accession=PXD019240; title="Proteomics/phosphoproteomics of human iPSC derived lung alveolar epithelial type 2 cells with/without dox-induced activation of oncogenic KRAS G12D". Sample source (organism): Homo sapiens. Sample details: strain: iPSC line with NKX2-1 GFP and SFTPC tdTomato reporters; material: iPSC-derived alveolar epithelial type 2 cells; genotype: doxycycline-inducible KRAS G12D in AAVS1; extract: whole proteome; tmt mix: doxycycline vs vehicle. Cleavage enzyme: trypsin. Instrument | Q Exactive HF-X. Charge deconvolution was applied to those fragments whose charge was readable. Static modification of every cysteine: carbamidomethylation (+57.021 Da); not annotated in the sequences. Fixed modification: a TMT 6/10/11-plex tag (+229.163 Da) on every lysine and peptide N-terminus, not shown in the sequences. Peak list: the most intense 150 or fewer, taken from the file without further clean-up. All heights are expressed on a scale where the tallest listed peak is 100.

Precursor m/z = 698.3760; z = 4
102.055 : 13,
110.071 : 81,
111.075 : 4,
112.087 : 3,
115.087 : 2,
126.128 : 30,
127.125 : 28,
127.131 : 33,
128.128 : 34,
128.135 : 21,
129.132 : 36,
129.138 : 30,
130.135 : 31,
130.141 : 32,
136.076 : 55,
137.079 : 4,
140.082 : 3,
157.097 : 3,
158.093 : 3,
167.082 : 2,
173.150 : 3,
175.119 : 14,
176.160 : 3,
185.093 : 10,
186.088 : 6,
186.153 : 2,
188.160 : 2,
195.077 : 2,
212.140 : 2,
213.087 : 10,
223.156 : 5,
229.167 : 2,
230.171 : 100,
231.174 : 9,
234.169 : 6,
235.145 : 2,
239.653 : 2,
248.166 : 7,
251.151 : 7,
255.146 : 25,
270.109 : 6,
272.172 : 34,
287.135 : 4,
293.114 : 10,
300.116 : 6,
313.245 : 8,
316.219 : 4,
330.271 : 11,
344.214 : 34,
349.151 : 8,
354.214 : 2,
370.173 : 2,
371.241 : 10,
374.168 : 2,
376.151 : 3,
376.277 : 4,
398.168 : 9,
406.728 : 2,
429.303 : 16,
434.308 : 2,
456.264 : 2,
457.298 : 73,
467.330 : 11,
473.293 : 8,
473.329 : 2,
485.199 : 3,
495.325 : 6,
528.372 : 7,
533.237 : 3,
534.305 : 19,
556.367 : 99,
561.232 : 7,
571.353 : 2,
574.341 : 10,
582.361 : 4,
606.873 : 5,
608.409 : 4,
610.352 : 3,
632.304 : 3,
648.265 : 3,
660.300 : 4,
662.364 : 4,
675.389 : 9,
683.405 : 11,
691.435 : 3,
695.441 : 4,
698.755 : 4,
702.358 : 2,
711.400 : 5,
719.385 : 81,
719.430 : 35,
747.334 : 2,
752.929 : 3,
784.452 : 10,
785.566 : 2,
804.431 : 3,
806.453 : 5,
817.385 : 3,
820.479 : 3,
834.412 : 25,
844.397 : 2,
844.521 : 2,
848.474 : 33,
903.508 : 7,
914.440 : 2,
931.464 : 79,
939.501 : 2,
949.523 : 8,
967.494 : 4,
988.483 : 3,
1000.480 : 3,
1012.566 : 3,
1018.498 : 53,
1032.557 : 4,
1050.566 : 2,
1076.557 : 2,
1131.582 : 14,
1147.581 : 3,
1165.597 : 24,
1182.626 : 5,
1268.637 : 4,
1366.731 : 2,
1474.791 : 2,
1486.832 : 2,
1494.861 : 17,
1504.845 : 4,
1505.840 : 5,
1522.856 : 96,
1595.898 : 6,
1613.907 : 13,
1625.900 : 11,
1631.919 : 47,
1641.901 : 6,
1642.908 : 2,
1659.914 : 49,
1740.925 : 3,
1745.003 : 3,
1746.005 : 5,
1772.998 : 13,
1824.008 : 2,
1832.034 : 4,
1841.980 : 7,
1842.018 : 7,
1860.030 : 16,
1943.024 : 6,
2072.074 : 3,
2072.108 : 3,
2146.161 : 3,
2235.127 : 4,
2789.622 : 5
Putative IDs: {"NLVYETTDKHLSPDGQYVPR": "99%"}
Mods: only the fixed ones
Elemental formula: C119[13C]8H198N30[15N]2O38
Calculated mass: 2789.4754 Da
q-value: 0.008
Protein: Anterior gradient protein 2 homolog (AGR2, O95994)
Location: 108-127
Organism: Homo sapiens
Neutral mass: 2789.475 Da
Cleavage: one end was not made by the enzyme
Order not fixed by the main ion series: none
Fragment matches: 102.055 -> E immonium | 110.071 -> H immonium | 111.075 -> H immonium iso1 | 112.087 -> R-17 immonium | 126.128 -> reporter ion | 127.125 -> reporter ion | 127.131 -> reporter ion | 128.128 -> reporter ion | 128.135 -> reporter ion | 129.132 -> reporter ion | 129.138 -> reporter ion | 130.135 -> reporter ion | 130.141 -> reporter ion | 136.076 -> Y immonium | 137.079 -> Y immonium iso1 | 157.097 -> internal SP-28 | 158.093 -> y1-17 | 167.082 -> internal SP-18 | 175.119 -> y1 | 185.093 -> internal SP | 186.088 -> internal GQ | 213.087 -> internal PD | 223.156 -> internal HL-28 | 230.171 -> intact tag | 231.174 -> intact tag iso1 | 251.151 -> internal HL | 255.146 -> y2-17 | 270.109 -> internal PDG | 272.172 -> y2 | 293.114 -> internal YE | 316.219 -> a1 | 344.214 -> b1 | 349.151 -> internal GQY | 354.214 -> y3-17 | 371.241 -> y3 | 398.168 -> internal PDGQ | 429.303 -> a2 | 457.298 -> b2 | 467.330 -> internal KH-28 | 473.293 -> internal DK | 495.325 -> internal KH | 528.372 -> a3 | 534.305 -> y4 | 556.367 -> b3 | 561.232 -> internal PDGQY | 574.341 -> internal TDK | 608.409 -> internal KHL | 610.352 -> internal DKH | 660.300 -> internal PDGQYV | 662.364 -> y5 | 675.389 -> internal TTDK | 691.435 -> a4 | 695.441 -> internal KHLS | 702.358 -> y6-17 | 711.400 -> internal TDKH | 719.385 -> y6 | 719.430 -> b4 | 752.929 -> b9-18^2+ | 817.385 -> y7-17 | 820.479 -> a5 | 834.412 -> y7 | 848.474 -> b5 | 914.440 -> y8-17 | 931.464 -> y8 | 949.523 -> b6 | 1000.480 -> y9-18 | 1018.498 -> y9 | 1032.557 -> b7-18 | 1050.566 -> b7 | 1131.582 -> y10 | 1147.581 -> b8-18 | 1165.597 -> b8 | 1268.637 -> y11 | 1494.861 -> a9 | 1504.845 -> b9-18 | 1505.840 -> b9-17 | 1522.856 -> b9 | 1625.900 -> y12 | 1631.919 -> a10 | 1641.901 -> b10-18 | 1642.908 -> b10-18 iso1 | 1659.914 -> b10 | 1740.925 -> y13 | 1745.003 -> a11 | 1746.005 -> a11 iso1 | 1772.998 -> b11 | 1832.034 -> a12 | 1841.980 -> y14 | 1842.018 -> b12-18 | 1860.030 -> b12 | 1943.024 -> y15 | 2072.074 -> y16 | 2072.108 -> b14 | 2235.127 -> y17